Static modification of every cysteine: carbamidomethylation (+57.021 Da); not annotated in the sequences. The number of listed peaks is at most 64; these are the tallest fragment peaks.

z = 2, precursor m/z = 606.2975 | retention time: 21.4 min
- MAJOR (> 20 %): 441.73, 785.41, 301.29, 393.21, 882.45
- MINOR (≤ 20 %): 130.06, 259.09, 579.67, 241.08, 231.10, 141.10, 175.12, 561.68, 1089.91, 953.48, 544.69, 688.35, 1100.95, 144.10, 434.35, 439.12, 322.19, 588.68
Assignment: EEAPPSAAHFR
Match confidence: 0.99
Alternatives: none close
PTMs: none
Calculated mass: 1210.5731 Da
Precursor error: +6.1 ppm
Intensity explained: 63%
Source protein: Cartilage intermediate layer protein 1 (CILP, O75339)
Location: 903-913
Measured neutral mass: 1210.580 Da
Order not fixed by the main ion series: S6-H9
Peaks accounted for:
y1: 175.12
y2: 322.19
y6: 688.35
y7: 785.41
y7++: 393.21
y8: 882.45
y8++: 441.73
b2: 259.09
b2-H2O: 241.08
a2: 231.10

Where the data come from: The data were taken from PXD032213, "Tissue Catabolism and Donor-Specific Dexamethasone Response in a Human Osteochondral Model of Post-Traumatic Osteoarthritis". Biological source: Homo sapiens. The sample: material: articular cartilage; clinical group: normal (Collins grade 0-1); treatment: no treatment; time: 21 days culture; medium: low-glucose phenol red-free DMEM. Enzyme used for proteolysis: trypsin. Mass spectrometer: Q Exactive HF-X. Fragmentation method: HCD.